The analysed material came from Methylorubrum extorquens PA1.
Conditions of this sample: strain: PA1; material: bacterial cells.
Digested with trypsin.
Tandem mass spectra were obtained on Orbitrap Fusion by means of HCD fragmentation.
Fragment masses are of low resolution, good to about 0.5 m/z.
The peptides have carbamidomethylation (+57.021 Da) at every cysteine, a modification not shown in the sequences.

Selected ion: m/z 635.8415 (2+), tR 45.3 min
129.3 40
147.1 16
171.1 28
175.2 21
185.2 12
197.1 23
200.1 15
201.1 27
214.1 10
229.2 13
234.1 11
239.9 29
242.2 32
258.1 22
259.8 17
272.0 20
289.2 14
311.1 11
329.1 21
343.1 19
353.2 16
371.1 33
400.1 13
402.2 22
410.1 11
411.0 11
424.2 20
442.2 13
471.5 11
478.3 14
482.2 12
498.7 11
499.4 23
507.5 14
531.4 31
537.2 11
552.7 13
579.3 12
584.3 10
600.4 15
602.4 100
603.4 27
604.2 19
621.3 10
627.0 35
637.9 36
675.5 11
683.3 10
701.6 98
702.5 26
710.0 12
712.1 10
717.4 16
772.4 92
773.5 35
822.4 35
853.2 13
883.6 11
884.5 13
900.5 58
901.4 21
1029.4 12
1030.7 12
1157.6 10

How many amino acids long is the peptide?
12 residues long.

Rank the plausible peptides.
LGAEQAVAEINR
ID confidence: 0.99

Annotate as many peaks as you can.
175.2 y1+ | 289.2 y2+ | 402.2 y3+ | 531.4 y4+ | 602.4 y5+ | 701.6 y6+ | 772.4 y7+ | 900.5 y8+ | 1029.4 y9+ | 1157.6 y11+ | 579.3 y11++ | 171.1 b2+ | 242.2 b3+ | 371.1 b4+ | 499.4 b5+ | 584.3 y5-H2O+ | 883.6 y8-NH3+ | 353.2 b4-H2O+ | 482.2 b5-NH3+ | 214.1 a3+ | 627.0 precursor-H2O++ | 603.4 y5+ 13C | 702.5 y6+ 13C | 773.5 y7+ 13C | 901.4 y8+ 13C

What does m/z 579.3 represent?
The peak at m/z 579.3 is the ion y11++, which here means the last 11 residues (GAEQAVAEINR), charge 2+.

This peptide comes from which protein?
Branched-chain amino acid ABC transporter substrate-binding protein (KEC54_06025, A0AAX3WKA1), residues 46 to 57; it is shared, with other genes numbering 1.

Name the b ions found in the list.
b2, b3, b4 and b5.

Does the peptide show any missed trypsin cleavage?
None.